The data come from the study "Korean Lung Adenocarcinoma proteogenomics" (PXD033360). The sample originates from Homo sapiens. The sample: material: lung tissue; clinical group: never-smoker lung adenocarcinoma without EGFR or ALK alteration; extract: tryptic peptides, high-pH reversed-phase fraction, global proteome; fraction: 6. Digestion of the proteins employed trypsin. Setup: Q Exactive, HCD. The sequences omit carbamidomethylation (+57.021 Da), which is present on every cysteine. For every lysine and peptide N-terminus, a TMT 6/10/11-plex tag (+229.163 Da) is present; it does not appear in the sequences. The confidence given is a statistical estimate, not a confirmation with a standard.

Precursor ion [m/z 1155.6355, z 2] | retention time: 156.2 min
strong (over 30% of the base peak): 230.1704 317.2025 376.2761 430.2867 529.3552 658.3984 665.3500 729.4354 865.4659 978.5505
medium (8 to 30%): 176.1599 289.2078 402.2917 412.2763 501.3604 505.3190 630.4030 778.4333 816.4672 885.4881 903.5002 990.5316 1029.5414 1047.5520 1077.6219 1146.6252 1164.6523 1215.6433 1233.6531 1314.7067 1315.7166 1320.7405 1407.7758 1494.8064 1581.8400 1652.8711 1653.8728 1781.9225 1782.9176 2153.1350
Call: SLVEASSSGVSVLSLCEK
Certainty: 99%
Chemical formula: C93[13C]8H174N22[15N]2O34S | Mass error: +0.4 ppm | Matched intensity: 98% | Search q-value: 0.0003 | Protein: Proliferation-associated protein 2G4 (PA2G4, Q9UQ80) | Location: 34-51 | Species: Homo sapiens | Neutral mass: 2309.256 Da | Order taken from the database: none
Assigned peaks:
y(1) +K	376.2761
y(2) +E	505.3190
y(3) +C	665.3500
y(4) +L	778.4333
y(5) +S	865.4659
y(6) +L	978.5505
y(7) +V	1077.6219
y(8) +S	1164.6523
y(10) +GV	1320.7405
y(11) +S	1407.7758
y(12) +S	1494.8064
y(13) +S	1581.8400
y(14) +A	1652.8711
y(15) +E	1781.9225
b(1) +S	317.2025
b(2) +L	430.2867
b(3) +V	529.3552
b(4) +E	658.3984
b(5) +A	729.4354
b(6) +S	816.4672
b(7) +S	903.5002
b(8) +S	990.5316
b(9) +G	1047.5520
b(10) +V	1146.6252
b(11) +S	1233.6531
b(2)-H2O	412.2763
b(7)-H2O	885.4881
b(9)-H2O	1029.5414
b(11)-H2O	1215.6433
b(12)-H2O	1314.7067
a(1)	289.2078
a(2)	402.2917
a(3)	501.3604
a(4)	630.4030
intact tag	230.1704
b(12)-H2O+i	1315.7166
y(14)+i	1653.8728
y(15)+i	1782.9176